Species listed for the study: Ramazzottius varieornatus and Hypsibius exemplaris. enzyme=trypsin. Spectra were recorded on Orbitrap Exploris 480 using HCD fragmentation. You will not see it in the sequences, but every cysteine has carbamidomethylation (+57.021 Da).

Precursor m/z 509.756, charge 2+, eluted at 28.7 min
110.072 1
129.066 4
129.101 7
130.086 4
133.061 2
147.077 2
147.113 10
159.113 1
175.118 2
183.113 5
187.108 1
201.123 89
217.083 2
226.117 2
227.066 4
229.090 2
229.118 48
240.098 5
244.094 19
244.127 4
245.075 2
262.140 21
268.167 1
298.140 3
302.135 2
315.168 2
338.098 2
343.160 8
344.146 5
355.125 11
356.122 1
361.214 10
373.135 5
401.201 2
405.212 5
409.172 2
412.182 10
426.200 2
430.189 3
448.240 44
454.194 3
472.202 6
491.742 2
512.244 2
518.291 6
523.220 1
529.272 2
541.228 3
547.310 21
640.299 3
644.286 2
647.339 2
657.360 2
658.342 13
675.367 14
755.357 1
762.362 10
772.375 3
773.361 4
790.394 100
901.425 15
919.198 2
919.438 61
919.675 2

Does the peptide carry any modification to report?
No, there is none to report.

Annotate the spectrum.
147.113 [y1 +K], 262.140 [y2 +D], 448.240 [y4 +SV], 547.310 [y5 +V], 675.367 [y6 +Q], 790.394 [y7 +D], 919.438 [y8 +E], 229.118 [b2 +VE], 344.146 [b3 +D], 472.202 [b4 +Q], 129.101 [y1-H2O], 130.086 [y1-NH3], 244.127 [y2-H2O], 657.360 [y6-H2O], 658.342 [y6-NH3], 773.361 [y7-NH3], 901.425 [y8-H2O], 454.194 [b4-H2O], 640.299 [b6-H2O], 201.123 [a2], 159.113 [int(VS-CO)], 187.108 [int(VS)], 217.083 [int(ED-CO)], 227.066 [int(ED-H2O)], 244.094 [int(DQ)], 245.075 [int(ED)], 302.135 [int(SVD)], 315.168 [int(QVS)], 343.160 [int(DQV)], 355.125 [int(EDQ-H2O)], 373.135 [int(EDQ)], 401.201 [int(VSVD)]

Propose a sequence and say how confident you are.
VEDQVSVDK
Certainty: near certain, 99%
Alternatives: n/a

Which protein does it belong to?
Large ribosomal subunit protein eL6 (RvY_14544-1, A0A1D1VVH7, Ramazzottius varieornatus), residues 216 to 224.